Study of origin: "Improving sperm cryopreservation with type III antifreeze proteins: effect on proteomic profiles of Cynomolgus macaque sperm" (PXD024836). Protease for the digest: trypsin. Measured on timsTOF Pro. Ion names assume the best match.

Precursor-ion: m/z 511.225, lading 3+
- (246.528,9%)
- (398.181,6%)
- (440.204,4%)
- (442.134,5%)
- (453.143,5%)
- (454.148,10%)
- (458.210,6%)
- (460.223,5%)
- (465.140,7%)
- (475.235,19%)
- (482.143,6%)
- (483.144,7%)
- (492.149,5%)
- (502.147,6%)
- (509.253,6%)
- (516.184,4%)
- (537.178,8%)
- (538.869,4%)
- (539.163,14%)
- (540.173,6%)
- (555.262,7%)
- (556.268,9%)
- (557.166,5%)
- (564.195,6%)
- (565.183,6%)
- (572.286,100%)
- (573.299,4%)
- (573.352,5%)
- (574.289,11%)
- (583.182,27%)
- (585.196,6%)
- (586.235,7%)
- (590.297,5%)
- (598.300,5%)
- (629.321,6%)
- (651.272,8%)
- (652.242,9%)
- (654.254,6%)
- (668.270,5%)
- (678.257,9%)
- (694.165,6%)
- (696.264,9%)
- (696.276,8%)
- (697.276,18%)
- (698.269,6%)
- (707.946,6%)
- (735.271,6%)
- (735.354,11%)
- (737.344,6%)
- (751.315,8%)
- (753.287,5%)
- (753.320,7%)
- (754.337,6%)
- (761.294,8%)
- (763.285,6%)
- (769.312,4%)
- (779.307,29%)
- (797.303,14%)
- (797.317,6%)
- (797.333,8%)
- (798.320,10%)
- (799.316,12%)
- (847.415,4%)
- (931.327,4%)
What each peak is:
475.235 y(3) +YHR
572.286 y(4) +P
735.354 y(5) +Y
482.143 b(5)
583.182 b(6) +T
696.276 b(7) +L
797.317 b(8) +T
458.210 y(3)-NH3
555.262 y(4)-NH3
565.183 b(6)-H2O
678.257 b(7)-H2O
779.307 b(8)-H2O
454.148 a(5)
398.181 int(PYH)
Matches:
1. C(+39.99)GGSHTLTYPYHR: 0.70